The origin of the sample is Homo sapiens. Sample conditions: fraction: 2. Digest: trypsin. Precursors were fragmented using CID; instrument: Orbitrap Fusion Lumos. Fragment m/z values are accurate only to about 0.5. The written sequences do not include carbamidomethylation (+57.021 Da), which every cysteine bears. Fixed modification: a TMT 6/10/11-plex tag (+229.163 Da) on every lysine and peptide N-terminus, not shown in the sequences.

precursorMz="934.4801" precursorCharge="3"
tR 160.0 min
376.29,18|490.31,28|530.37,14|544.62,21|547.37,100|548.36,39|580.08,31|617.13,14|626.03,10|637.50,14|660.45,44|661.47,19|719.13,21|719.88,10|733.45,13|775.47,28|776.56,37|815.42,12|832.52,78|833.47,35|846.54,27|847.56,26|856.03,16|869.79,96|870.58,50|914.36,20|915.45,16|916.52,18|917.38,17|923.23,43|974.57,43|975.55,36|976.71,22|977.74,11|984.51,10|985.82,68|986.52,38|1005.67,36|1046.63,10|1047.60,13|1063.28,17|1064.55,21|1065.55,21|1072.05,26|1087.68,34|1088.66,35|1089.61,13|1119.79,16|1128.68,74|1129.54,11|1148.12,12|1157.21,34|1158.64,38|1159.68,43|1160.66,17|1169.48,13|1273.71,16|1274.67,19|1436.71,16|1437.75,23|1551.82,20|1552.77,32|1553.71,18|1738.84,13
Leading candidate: IDQFLQLADYDWMTGDLGNK
Probability: 99%
Calculated mass: 2800.4148 Da
Share of listed intensity explained: 53%
Species: Homo sapiens
Peak annotations:
376.29	y1
490.31	y2
530.37	y3-NH3
547.37	y3
548.36	y3 iso1
626.03	y9++
637.50	b9++
660.45	y4
661.47	y4 iso1
719.13	b10++
733.45	b4
775.47	y5
776.56	b11++
815.42	y6-NH3
832.52	y6
833.47	y6 iso1
846.54	b5
869.79	b12++
914.36	y14++
916.52	y7-NH3
974.57	b6
985.82	b14++
1046.63	y8-H2O
1047.60	y8-NH3
1064.55	y8
1087.68	b7
1158.64	b8
1273.71	b9
1436.71	b10
1551.82	b11